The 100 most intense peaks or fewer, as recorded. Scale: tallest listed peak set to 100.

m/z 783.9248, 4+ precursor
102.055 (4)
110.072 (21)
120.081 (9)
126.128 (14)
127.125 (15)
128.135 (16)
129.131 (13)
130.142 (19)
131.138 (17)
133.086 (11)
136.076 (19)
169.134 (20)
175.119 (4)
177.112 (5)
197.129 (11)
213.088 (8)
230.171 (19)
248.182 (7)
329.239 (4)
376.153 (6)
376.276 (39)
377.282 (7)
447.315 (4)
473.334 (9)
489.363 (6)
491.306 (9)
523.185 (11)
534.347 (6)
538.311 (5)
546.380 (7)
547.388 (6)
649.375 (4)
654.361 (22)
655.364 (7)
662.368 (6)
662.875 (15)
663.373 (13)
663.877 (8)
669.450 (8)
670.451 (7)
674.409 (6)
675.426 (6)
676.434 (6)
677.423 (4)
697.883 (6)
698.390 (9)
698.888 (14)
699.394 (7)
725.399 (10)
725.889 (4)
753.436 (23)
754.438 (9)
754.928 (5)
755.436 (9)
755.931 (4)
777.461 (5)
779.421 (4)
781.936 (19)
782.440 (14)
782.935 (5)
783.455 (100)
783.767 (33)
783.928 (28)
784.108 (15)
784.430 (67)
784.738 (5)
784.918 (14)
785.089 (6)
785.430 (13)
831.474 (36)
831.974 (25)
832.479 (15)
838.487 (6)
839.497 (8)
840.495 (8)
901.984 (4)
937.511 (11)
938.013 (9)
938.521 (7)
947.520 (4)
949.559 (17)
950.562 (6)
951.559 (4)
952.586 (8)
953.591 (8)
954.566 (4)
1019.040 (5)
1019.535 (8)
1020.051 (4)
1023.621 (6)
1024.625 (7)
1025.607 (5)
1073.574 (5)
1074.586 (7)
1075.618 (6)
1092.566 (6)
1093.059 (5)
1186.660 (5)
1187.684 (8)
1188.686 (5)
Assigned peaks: y1 = 376.276, y2 = 491.306, y3 = 654.361, y4 = 753.436, y6 = 949.559, b5 = 1075.618, b5^2 = 538.311, b8^2 = 725.399, b9^2 = 781.936, b10^2 = 831.474, b12^2 = 937.511, b13^2 = 1019.040, b14^2 = 1092.566, prec-H2O^4 = 779.421, int(PDY) = 376.153, int(PDYM[Oxidation]) = 523.185, E immonium = 102.055, Y immonium = 136.076, cleaved tag = 230.171, reporter = 126.128, reporter = 127.125, reporter = 128.135, reporter = 129.131, reporter = 130.142, reporter = 131.138, y1+i = 377.282, y3+i = 655.364, y4+i = 754.438, b9^2+i = 782.440, b9^2+2i = 782.935, b10^2+i = 831.974, b10^2+2i = 832.479, b12^2+i = 938.013, b12^2+2i = 938.521, y6+i = 950.562, y6+2i = 951.559, b13^2+i = 1019.535, b14^2+i = 1093.059
Candidates: {"[TMT6plex]-MDLEK[TMT6plex]PNYIVPDYM[Oxidation]PVVYDK[TMT6plex]": "99%"}
Cleavages seen: 11 of 19
Order not shown by the fragments: M1-K5, P6-Y8, P11-D12, P15-V16

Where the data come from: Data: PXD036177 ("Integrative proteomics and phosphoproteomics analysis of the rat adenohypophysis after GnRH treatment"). The material is from Rattus norvegicus. Recorded for this sample: material: adenohypophysis; multiplexed conditions: negative control and GnRH (gonadorelin) treated. Enzyme used for proteolysis: trypsin. Fragmentation by HCD; spectra measured on Q Exactive HF.